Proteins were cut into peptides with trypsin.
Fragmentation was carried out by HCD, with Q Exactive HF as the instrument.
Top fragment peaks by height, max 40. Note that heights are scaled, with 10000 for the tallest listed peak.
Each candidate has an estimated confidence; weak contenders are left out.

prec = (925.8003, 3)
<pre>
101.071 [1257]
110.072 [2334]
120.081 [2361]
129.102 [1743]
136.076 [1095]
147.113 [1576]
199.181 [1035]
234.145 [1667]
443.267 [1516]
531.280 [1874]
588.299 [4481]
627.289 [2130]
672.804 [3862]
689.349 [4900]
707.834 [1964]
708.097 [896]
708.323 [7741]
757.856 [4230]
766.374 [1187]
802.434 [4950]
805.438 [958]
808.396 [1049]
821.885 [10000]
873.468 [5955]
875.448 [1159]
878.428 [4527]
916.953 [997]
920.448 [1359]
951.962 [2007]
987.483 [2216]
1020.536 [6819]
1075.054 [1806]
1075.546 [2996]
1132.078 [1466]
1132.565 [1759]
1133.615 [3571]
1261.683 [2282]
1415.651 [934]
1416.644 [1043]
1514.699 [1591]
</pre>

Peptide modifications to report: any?
The answer is no.

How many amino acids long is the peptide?
It has 25 residues.

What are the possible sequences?
IDFHNPDRAYDAVQLFALTGPAESK 0.99

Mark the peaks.
immonium Q (101.071); immonium H (110.072); immonium F (120.081); y1-H2O+ (129.102); immonium Y (136.076); y1+ (147.113); y2+ (234.145); y5+ (531.280); y6+ (588.299); b5+ (627.289); b11++ (672.804); y7+ (689.349); b12++ (708.323); b13++ (757.856); y8+ (802.434); b14++ (821.885); y9+ (873.468); b15++ (878.428); b16++ (951.962); b17++ (987.483); y10+ (1020.536); y20++ (1075.054); y20++ isotope (1075.546); y21++ (1132.078); y11+ (1133.615); y12+ (1261.683); b12+ (1415.651); b12+ isotope (1416.644); b13+ (1514.699)

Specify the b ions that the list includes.
b5, b11, b12, b13, b14, b15, b16 and b17.

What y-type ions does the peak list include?
y1, y2, y5, y6, y7, y8, y9, y10, y11, y12, y20 and y21.

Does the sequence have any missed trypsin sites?
Yes, 1; the enzyme did not cut after R8.

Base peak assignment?
The peak at m/z 821.885 is the ion b14++, which here means the first 14 residues (IDFHNPDRAYDAVQ), charge 2+.